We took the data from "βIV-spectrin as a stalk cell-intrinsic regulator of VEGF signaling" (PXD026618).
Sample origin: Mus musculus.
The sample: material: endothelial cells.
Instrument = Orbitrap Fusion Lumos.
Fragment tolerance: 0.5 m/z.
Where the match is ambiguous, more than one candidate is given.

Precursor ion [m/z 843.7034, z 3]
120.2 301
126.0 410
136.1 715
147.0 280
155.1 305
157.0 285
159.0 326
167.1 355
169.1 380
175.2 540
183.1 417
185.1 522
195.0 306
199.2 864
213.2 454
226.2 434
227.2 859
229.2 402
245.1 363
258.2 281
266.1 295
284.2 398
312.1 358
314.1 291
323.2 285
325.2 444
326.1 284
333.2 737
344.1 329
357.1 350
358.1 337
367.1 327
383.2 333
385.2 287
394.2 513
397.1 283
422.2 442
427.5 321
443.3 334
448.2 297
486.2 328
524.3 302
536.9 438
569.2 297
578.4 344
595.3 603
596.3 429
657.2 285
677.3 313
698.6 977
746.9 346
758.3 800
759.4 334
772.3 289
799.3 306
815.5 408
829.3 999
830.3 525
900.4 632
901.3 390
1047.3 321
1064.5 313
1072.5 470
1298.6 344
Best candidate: none found
Neutral mass: 2528.088 Da